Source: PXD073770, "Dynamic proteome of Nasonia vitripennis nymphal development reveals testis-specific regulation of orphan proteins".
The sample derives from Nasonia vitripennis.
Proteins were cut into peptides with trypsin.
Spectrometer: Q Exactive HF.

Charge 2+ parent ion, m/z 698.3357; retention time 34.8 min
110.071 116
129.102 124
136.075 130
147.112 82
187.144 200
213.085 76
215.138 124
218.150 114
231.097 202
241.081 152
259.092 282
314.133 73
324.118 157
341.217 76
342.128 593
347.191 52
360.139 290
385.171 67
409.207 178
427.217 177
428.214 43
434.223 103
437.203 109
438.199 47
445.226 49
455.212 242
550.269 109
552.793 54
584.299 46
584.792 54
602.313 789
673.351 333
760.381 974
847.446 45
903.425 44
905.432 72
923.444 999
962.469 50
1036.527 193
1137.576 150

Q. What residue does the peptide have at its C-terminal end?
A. It is lysine (K).

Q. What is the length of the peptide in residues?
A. Its length is 13 residues.

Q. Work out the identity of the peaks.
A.
147.112	y1 +K
218.150	y2 +A
347.191	y3 +E
434.223	y4 +S
602.313	y6 +PA
673.351	y7 +A
760.381	y8 +S
923.444	y9 +Y
1036.527	y10 +L
1137.576	y11 +T
259.092	b2 +EE
360.139	b3 +T
129.102	y1-H2O
584.299	y6-H2O
905.432	y9-H2O
241.081	b2-H2O
342.128	b3-H2O
455.212	b4-H2O
231.097	a2
187.144	int. TL-CO
215.138	int. TL
385.171	int. PASE
136.075	Imm-Y

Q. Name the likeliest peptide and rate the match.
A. EETLYSAPASEAK (99%)